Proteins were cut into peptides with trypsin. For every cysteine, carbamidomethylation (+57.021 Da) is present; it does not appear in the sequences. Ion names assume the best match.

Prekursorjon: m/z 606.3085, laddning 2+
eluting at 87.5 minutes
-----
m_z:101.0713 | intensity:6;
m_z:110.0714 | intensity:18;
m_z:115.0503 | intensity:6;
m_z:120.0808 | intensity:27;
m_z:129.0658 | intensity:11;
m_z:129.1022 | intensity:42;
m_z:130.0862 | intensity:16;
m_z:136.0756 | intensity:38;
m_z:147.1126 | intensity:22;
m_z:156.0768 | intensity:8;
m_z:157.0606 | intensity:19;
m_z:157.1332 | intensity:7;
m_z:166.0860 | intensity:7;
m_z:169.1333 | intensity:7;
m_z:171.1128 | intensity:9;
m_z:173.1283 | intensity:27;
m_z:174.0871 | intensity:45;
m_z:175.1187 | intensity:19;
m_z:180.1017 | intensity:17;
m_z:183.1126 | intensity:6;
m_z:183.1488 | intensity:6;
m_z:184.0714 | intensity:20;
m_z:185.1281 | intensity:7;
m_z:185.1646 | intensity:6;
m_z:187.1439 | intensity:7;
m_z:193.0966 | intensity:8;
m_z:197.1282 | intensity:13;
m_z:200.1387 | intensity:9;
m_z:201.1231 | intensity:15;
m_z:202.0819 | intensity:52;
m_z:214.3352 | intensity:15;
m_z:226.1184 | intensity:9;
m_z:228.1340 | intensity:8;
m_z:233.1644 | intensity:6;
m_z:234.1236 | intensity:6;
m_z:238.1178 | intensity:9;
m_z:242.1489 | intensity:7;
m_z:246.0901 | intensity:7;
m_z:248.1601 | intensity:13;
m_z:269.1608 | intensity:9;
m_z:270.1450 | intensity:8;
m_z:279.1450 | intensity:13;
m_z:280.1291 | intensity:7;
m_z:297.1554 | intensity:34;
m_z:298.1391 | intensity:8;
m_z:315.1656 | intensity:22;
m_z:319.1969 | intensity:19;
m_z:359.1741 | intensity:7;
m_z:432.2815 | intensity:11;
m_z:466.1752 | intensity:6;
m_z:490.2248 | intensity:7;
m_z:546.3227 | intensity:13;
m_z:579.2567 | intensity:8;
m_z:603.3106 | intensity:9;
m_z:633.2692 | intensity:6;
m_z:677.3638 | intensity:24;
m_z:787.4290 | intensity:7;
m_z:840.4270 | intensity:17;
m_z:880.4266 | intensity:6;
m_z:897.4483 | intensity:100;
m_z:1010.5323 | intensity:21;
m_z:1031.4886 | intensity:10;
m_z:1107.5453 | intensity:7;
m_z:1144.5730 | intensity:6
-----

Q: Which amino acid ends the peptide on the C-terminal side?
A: Lysine, i.e. K.

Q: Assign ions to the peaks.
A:
ion	m/z
y8	897.4483
b2	202.0819
a2	174.0871
y1-H2O	129.1022
Y immonium	136.0756
b3-H2O	297.1554
int. SI-CO	173.1283
y6	677.3638
b3	315.1656
y1	147.1126
y9	1010.5323
b2-H2O	184.0714
y3	319.1969
y7	840.4270
y1-NH3	130.0862
int. SI	201.1231
y2	248.1601
y5	546.3227
y4	432.2815
int. IG	171.1128
int. NL-CO	200.1387
int. NL	228.1340
b3-NH3	298.1391
int. LA	185.1281
int. MNL	359.1741
int. MN	246.0901
int. LA-CO	157.1332
int. GYMN	466.1752
int. SI-H2O	183.1126
y8-NH3	880.4266

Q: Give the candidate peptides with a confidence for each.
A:
- NSIGYMNLATK (99%)

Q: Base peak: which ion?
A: The identity of the m/z 897.4483 peak is y8: the last 8 residues (GYMNLATK), charge 1+.

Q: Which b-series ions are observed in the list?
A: b2 and b3.